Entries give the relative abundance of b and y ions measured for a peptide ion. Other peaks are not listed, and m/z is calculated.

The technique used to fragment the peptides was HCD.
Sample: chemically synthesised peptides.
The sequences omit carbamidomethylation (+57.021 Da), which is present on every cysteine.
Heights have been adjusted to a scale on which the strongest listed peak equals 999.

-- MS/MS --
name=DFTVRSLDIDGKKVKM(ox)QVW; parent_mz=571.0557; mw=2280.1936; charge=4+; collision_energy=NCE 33
m/e	Relative intensity	ion
205.0972	681	y1
263.1026	552	b2
304.1656	176	y2
353.6796	12	b6^2
364.1503	94	b3
373.8830	12	y9^3
432.2242	12	y3
449.9200	35	y11^3
467.7626	59	y7^2
488.2623	24	y12^3
531.8101	24	y8^2
560.3208	329	y9^2
607.0013	82	y15^3
617.8343	153	y10^2
640.0242	223	y16^3
660.0190	24	b17^3
673.7067	999	y17^3
674.3763	881	y11^2
693.0419	59	b18^3
706.3519	47	b6
707.3545	59	y5
731.8898	106	y12^2
788.4318	12	y13^2
806.4229	35	y6
819.4359	35	b7
934.4629	94	b8

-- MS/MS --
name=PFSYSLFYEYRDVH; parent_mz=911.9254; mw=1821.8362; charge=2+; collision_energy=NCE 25
m/e	Relative intensity	ion
156.0768	999	y1
245.1284	280	b2
255.1452	430	y2
332.1605	380	b3
370.1721	70	y3
495.2238	130	b4
526.2732	140	y4
582.2559	170	b5
664.8171	40	y10^2
689.3365	300	y5
695.3399	160	b6
746.3488	90	y11^2
784.8564	180	b12^2
789.8648	619	y12^2
818.3792	350	y6
834.3907	180	b13^2
842.4083	130	b7
863.3990	210	y13^2
981.4424	759	y7
1005.4716	50	b8
1128.5109	839	y8
1134.5143	100	b9
1241.5950	350	y9
1297.5775	50	b10
1328.6270	500	y10
1453.6787	50	b11
1491.6903	180	y11
1568.7056	300	b12
1578.7223	330	y12
1667.7740	500	b13
1725.7908	40	y13

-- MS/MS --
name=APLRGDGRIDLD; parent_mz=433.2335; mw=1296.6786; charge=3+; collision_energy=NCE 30
m/e	Relative intensity	ion
134.0448	260	y1
169.0972	40	b2
247.1288	20	y2
412.2303	30	b8^2
508.7596	60	y9^2
526.2858	649	b10^2
565.3016	579	y10^2
582.8278	80	b11^2
610.3307	30	b6
613.8280	999	y11^2
688.3624	90	y6
860.4108	30	y8

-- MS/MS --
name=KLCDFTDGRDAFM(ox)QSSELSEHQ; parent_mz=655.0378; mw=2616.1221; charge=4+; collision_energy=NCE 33
m/e	Relative intensity	ion
147.0764	260	y1
242.1863	50	b2
250.6086	10	y4^2
284.1353	500	y2
307.1506	30	y5^2
383.1836	30	b6^2
402.2169	40	b3
413.1779	100	y3
440.6971	30	b7^2
500.2100	470	y4
517.2439	130	b4
525.2307	60	b13^3
547.2584	90	b9^2
560.9142	70	y14^3
596.9275	60	b15^3
604.7719	70	b10^2
613.2940	350	y5
640.2904	460	b11^2
664.3123	60	b5
705.3037	60	y12^2
713.8246	999	b12^2
742.3366	230	y6
765.3600	30	b6
787.3423	390	b13^2
829.3687	350	y7
851.3716	120	b14^2
880.3869	150	b7
894.8876	30	b15^2
916.4007	130	y8
938.4036	20	b16^2
1002.9249	40	b17^2
1044.4592	20	y9

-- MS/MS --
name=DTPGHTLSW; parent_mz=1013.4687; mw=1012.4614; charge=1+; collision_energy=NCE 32
m/e	Relative intensity	ion
205.0972	40	y1
371.1561	50	b4
508.2150	480	b5
609.2627	609	b6
643.3198	330	y5
700.3413	80	y6
722.3468	270	b7
797.3940	999	y7
809.3788	190	b8
898.4418	140	y8

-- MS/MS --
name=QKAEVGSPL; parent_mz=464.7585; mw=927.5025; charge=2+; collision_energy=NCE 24
m/e	Relative intensity	ion
229.1547	999	y2
316.1867	40	y3
350.6848	10	b7^2
373.2082	20	y4
399.2112	40	b8^2
457.2405	20	b4
472.2766	20	y5
556.3090	30	b5
613.3304	20	b6
672.3563	20	y7
700.3624	310	b7

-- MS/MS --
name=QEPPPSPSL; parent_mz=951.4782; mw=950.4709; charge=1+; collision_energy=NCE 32
m/e	Relative intensity	ion
258.1085	10	b2
316.1867	120	y3
355.1612	30	b3
403.2187	30	y4
452.2140	20	b4
500.2715	80	y5
597.3243	519	y6
636.2988	10	b6
694.3770	999	y7

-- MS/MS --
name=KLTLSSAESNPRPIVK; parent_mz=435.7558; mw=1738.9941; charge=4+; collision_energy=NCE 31
m/e	Relative intensity	ion
147.1128	805	y1
242.1863	208	b2
246.1812	194	y2
343.2340	402	b3
351.2133	28	b7^2
355.2396	180	y6^2
412.2610	250	y7^2
455.7771	735	y8^2
456.3181	458	y4
461.2527	28	b13^3
500.2790	83	y14^3
520.2984	999	y9^2
537.9737	42	y15^3
555.8170	735	y10^2
599.3329	500	y11^2
630.3821	125	b6
642.8489	111	y12^2
701.4192	55	b7
709.4719	582	y6
823.5148	139	y7
910.5469	250	y8
1039.5895	69	y9

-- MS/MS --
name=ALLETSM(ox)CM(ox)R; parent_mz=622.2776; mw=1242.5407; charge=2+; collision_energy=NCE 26
m/e	Relative intensity	ion
175.1190	50	y1
185.1284	619	b2
298.2125	330	b3
322.1544	30	y2
358.6299	20	y5^2
409.1537	120	y6^2
427.2551	150	b4
473.6750	80	y7^2
482.1850	120	y3
528.3028	60	b5
530.2170	589	y8^2
586.7590	70	y9^2
629.2204	140	y4
716.2524	480	y5
817.3001	999	y6
946.3427	869	y7
1059.4268	400	y8

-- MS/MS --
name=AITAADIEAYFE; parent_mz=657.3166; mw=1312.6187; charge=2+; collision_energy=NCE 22
m/e	Relative intensity	ion
148.0604	619	y1
185.1284	180	b2
286.1761	70	b3
295.1288	999	y2
357.2133	60	b4
428.2504	60	b5
458.1922	160	y3
529.2293	40	y4
543.2773	160	b6
656.3614	140	b7
658.2719	100	y5
771.3560	50	y6
785.4039	130	b8
856.4411	380	b9
1019.5044	420	b10
1129.5048	30	y10
1166.5729	50	b11

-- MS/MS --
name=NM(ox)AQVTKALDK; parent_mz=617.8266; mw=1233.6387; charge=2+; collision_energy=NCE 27
m/e	Relative intensity	ion
147.1128	269	y1
262.0856	833	b2
262.1397	359	y2
333.1227	205	b3
375.2238	115	y3
446.2609	179	y4
461.1813	230	b4
487.2875	51	y9^2
560.2497	64	b5
560.8052	269	y10^2
574.3559	64	y5
675.4036	346	y6
774.4720	384	y7
860.4294	115	b8
902.5306	346	y8
973.5677	999	y9
1088.5405	192	b10